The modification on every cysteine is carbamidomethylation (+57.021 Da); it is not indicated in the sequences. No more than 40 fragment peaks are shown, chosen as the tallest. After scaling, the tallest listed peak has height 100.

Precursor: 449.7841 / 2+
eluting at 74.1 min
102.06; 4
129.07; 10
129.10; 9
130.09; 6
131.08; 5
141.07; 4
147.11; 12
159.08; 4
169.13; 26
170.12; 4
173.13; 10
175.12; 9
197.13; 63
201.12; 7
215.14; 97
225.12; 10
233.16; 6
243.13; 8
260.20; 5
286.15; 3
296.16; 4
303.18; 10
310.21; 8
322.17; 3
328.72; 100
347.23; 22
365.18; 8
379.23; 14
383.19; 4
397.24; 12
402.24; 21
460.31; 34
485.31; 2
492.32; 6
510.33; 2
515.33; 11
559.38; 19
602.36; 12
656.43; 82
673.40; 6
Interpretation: EIPVISLK
Probability correct: 99%
Chemical formula: C42H75N9O12
Calculated monoisotopic mass: 897.5535 Da
Explained intensity: 79%
Backbone bonds with an ion: 6 of 7
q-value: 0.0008
Source protein: Fe2OG dioxygenase domain-containing protein (AXG93_4689s1130, A0A176WKE4)
Protein positions: 55-62
Protein's organism: Marchantia polymorpha
Assigned peaks: a1 102.06 | y1-H2O 129.10 | y1-NH3 130.09 | y1 147.11 | PV-CO internal 169.13 | IS-CO internal 173.13 | PV internal 197.13 | IS internal 201.12 | a2 215.14 | b2-H2O 225.12 | b2 243.13 | y2 260.20 | IPV internal 310.21 | b3-H2O 322.17 | y6²⁺ 328.72 | y3 347.23 | PVIS internal 397.24 | y4 460.31 | PVISL internal 510.33 | y5 559.38 | y6 656.43

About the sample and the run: Sample from Marchantia polymorpha. Recorded for this sample: run type: fraction series; material: thallus with rhizoids; pooled conditions: Tak-1, Tak-2, Mpfer-1, Mpmri-1; extract: strong cation exchange fractionation; fraction: SCX fraction 6. The peptides result from digestion with trypsin. The instrument in this experiment was Q Exactive Plus; ions were fragmented by HCD.